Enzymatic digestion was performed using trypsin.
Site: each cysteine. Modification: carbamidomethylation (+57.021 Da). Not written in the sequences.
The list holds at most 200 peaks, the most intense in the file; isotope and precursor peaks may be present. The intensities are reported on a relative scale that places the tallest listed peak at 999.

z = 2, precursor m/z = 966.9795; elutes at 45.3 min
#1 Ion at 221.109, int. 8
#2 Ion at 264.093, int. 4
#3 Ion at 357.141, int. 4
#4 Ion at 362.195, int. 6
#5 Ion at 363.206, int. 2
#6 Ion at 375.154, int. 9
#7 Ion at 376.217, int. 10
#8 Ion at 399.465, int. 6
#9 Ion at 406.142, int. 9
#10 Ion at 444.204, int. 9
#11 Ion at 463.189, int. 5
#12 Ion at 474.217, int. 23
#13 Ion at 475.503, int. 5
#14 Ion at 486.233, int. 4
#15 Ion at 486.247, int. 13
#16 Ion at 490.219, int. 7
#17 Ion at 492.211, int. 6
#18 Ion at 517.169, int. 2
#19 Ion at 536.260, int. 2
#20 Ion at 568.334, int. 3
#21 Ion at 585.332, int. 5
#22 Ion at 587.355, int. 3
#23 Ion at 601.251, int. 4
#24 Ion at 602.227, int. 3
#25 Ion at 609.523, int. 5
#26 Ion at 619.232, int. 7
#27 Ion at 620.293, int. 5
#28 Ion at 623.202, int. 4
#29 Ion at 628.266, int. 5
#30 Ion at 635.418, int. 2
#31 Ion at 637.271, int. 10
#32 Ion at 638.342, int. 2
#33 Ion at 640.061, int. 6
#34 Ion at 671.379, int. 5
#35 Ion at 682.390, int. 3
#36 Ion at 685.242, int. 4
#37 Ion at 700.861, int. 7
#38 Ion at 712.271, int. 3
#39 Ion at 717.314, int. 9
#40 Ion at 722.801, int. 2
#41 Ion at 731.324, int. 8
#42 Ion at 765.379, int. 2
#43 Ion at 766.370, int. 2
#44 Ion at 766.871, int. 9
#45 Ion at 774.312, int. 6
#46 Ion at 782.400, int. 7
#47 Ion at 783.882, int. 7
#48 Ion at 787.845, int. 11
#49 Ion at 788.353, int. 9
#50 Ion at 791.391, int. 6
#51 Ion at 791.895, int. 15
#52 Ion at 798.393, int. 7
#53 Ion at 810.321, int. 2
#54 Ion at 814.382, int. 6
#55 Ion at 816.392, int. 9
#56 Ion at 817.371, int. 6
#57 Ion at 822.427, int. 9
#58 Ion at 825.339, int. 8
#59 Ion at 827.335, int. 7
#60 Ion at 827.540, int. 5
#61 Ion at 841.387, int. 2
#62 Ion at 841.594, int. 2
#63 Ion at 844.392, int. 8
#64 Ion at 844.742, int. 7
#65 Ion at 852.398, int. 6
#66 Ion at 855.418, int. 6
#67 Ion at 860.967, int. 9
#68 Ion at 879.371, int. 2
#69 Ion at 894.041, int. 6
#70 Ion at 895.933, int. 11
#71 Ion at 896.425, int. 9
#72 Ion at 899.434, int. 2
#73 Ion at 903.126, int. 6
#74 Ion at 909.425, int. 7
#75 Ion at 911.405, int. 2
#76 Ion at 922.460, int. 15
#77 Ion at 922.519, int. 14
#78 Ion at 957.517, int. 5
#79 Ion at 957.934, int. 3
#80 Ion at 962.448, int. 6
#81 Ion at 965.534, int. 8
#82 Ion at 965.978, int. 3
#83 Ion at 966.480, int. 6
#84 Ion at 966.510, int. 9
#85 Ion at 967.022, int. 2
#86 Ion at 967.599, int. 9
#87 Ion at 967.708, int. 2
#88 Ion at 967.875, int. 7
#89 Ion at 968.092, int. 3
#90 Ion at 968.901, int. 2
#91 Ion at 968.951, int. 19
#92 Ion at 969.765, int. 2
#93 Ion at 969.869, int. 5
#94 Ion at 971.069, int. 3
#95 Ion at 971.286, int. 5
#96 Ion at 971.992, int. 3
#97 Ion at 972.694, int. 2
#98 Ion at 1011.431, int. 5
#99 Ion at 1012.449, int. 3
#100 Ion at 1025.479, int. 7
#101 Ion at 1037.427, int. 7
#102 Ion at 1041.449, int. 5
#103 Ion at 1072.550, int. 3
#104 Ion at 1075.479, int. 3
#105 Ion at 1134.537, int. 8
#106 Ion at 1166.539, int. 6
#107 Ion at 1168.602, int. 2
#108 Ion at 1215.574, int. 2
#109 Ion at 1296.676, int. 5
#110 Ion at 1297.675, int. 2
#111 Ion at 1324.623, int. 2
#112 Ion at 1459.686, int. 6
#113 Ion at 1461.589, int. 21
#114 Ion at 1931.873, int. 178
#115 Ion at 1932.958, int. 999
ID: YSGTEVKMDGTEYIIVK [60%]; or other [40%]
Observed mass: 1931.944 Da
Peaks accounted for: {"635.418": "y5", "922.519": "y8", "1168.602": "y10", "1296.676": "y11", "637.271": "b6", "765.379": "b7", "1011.431": "b9", "731.324": "b13^2", "787.845": "b14^2", "844.392": "b15^2", "722.801": "b13-NH3^2", "1932.958": "parent", "788.353": "b14^2 13C", "1297.675": "y11 13C"}